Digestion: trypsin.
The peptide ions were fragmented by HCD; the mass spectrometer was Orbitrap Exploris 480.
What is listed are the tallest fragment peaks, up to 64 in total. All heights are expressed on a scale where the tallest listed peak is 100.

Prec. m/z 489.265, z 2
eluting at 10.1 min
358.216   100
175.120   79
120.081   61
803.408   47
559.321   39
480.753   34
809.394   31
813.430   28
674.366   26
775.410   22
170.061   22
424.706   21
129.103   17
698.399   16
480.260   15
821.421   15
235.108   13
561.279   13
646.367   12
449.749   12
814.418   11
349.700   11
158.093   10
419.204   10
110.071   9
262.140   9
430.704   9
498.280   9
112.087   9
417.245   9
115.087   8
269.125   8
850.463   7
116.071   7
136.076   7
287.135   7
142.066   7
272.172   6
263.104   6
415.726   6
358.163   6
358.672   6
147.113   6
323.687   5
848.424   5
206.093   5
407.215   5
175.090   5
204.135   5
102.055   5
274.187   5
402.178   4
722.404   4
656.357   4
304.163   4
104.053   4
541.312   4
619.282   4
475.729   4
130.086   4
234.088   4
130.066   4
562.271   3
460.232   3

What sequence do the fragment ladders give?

Given a precursor m/z of 489.265 and a charge of 2+, the neutral mass equals 976.515 Da.

y fragments, read from the C-terminus, starting with one water and one proton (19.018):
y1 175.120: +156.102 = R
y2 304.163: +129.043 = E
y3 417.245: +113.082 = L/I
y5 559.321: +142.076 = maybe A + A
Final y -> MH+: 418.20 = an unresolved gap

b series, reading in from the N-terminus, initial value a proton (1.007):
b2 263.104: +262.097 = a gap, perhaps D + F, or M + M
b3 419.204: +156.100 = R
b5 561.279: +142.075 = maybe A + A
b6 674.366: +113.087 = L/I
b7 803.408: +129.042 = E
How far from the last b ion to MH+ minus water? 156.10 = R

So far the sequence reads (262.097 Da)R(142.075 Da)LER, with masses in place of the unread parts. I and L are not distinguished.

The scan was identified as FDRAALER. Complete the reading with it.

The gap of 262.097 is FD, calculated 262.095.
The gap of 142.075 is AA, calculated 142.074.
Peptide mass: 976.509 Da (calculated).

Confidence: near certain, 99%
Peak identities: 102.06 imm(E), 112.09 imm(R-NH3), 120.08 imm(F), 158.09 y(1)-NH3, 175.12 y(1), 235.11 a(2), 263.10 b(2), 287.14 y(2)-NH3, 304.16 y(2), 349.70 y(6)-NH3^2, 358.22 y(6)^2, 402.18 b(3)-NH3, 407.22 y(7)-NH3^2, 415.73 y(7)^2, 417.25 y(3), 419.20 b(3), 480.26 precursor-H2O^2, 480.75 precursor-NH3^2, 541.31 y(5)-H2O, 559.32 y(5), 561.28 b(5), 646.37 a(6), 656.36 b(6)-H2O, 674.37 b(6), 698.40 y(6)-NH3, 775.41 a(7), 803.41 b(7), 813.43 y(7)-NH3